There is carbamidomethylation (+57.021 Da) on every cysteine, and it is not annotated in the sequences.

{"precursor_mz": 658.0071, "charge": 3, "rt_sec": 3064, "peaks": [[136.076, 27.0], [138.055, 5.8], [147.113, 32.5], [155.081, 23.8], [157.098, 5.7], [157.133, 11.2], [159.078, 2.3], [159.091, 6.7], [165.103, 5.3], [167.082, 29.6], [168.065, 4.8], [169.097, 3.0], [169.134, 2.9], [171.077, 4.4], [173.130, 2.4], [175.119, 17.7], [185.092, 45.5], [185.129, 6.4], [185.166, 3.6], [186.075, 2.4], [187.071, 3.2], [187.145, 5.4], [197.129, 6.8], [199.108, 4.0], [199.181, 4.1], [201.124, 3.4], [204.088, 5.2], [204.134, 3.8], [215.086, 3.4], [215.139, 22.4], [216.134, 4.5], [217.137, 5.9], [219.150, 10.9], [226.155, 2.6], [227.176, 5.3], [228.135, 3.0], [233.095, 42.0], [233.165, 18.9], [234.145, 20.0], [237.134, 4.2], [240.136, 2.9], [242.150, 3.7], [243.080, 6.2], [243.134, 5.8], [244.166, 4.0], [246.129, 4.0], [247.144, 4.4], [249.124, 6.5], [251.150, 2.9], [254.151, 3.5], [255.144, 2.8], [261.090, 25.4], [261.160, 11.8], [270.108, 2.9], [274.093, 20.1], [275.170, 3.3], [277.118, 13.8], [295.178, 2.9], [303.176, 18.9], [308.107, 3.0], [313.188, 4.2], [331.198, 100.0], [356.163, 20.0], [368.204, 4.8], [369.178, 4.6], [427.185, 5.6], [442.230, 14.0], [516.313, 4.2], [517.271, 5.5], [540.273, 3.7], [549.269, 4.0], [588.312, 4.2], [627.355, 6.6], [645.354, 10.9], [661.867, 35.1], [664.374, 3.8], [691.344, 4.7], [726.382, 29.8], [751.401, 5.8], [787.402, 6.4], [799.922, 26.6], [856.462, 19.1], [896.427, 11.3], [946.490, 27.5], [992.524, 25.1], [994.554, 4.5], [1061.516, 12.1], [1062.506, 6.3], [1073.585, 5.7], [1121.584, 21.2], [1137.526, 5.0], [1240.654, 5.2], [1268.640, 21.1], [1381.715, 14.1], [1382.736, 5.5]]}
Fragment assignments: y1 147.113 | y2 234.145 | y3 331.198 | y12^2 661.867 | y13^2 726.382 | y14^2 799.922 | y15^2 856.462 | b2 261.090 | y2-H2O 216.134 | y3-H2O 313.188 | y3-H2O^2 157.098 | y4-H2O 442.230 | b2-H2O 243.080 | b3-H2O 356.163 | b12-H2O^2 691.344 | a2 233.095 | GGPR internal 368.204 | Imm-W 159.091
Top hit: EMLFEGGPRPWVLEPSK - high
PTMs: none; Formula: C91H138N22O25S; Matched intensity: 38%; Bond coverage: 7 of 16; Protein match: Nuclear pore membrane glycoprotein 210 (Nup210, Q9QY81); Position in protein: 661-677; Species: Mus musculus; Observed mass: 1970.999 Da

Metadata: The biological material was derived from Mus musculus. Recorded for this sample: strain: GAN-KP gastric cancer cells; material: extracellular vesicles from conditioned medium. Digestion was done with trypsin. Instrument | Q Exactive.